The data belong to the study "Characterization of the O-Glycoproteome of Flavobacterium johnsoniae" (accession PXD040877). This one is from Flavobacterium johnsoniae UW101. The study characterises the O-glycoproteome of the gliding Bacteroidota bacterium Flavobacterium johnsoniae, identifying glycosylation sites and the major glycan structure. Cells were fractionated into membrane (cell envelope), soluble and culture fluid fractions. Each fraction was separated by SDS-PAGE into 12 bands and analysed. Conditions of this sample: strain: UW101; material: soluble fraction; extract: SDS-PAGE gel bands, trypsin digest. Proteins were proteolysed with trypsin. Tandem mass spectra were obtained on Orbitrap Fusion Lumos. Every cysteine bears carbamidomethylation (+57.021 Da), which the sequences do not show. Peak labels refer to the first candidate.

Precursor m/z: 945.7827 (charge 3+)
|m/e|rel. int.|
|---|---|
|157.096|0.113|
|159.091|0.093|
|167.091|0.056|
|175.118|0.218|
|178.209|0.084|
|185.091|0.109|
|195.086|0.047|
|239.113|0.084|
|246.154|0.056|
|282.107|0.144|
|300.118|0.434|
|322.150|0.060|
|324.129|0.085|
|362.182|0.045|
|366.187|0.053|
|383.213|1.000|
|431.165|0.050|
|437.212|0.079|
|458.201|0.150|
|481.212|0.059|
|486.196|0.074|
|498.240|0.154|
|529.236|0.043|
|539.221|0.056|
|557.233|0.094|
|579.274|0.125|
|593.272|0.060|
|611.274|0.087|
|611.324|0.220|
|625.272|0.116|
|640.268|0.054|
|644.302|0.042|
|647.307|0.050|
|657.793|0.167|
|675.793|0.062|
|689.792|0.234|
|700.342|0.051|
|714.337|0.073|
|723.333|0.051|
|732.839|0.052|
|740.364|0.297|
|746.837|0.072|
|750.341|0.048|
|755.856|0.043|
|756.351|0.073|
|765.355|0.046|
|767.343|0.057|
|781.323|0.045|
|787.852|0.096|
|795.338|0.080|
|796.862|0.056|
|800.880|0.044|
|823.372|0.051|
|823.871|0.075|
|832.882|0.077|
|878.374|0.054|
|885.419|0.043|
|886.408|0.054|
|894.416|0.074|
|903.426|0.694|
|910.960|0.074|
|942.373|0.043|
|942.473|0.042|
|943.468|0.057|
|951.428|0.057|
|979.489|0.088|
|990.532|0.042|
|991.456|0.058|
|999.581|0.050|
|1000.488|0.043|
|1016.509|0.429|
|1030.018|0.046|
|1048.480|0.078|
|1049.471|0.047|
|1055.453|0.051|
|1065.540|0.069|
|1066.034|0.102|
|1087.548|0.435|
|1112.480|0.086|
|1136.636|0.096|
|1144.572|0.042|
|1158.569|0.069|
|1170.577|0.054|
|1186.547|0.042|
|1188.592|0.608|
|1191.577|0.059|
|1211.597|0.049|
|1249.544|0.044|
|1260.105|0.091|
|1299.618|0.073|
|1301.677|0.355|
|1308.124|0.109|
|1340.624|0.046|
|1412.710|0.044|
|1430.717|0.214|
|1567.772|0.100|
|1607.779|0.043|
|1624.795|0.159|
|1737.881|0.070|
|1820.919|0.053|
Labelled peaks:
- y1+ +R, 175.118
- y2+ +A, 246.154
- y3+ +H, 383.213
- y4+ +D, 498.240
- y5+ +I, 611.324
- y6+ +E, 740.364
- y7+ +Y, 903.426
- y8+ +L, 1016.509
- y9+ +A, 1087.548
- y10+ +T, 1188.592
- y11+ +L, 1301.677
- y12+ +E, 1430.717
- y13+ +H, 1567.772
- y14+ +G, 1624.795
- y15+ +I, 1737.881
- b2+ +GV, 157.096
- b9+, 951.428
- y3-NH3+, 366.187
- y4-NH3+, 481.212
- y6-NH3+, 723.333
- y7-H2O+, 885.419
- y7-NH3+, 886.408
- y10-H2O+, 1170.577
- y12-H2O+, 1412.710
- y14-NH3+, 1607.779
- y16-CH4SO+, 1820.919
- int. GH-CO, 167.091
- int. PS, 185.091
- int. GH, 195.086
- int. TH, 239.113
- int. PSD-H2O, 282.107
- int. PSD, 300.118
- int. GHE, 324.129
- int. IGHE, 437.212
- int. PSDW, 486.196
- int. PSDWA, 557.233
- immonium W, 159.091
Peptide candidates:
  GVPSDWATHM[+15.9949]IGHELTALYEIDHAR (99%)
PTMs: oxidation on M10
Molecular formula: C125H187N35O39S
Precursor mass error: -6.5 ppm
Share of listed intensity explained: 61%
Bonds covered: 17 of 24
Protein: Iron-containing alcohol dehydrogenase (Fjoh_0760, A5FLW9)
Protein positions: 257-281
Neutral mass: 2834.326 Da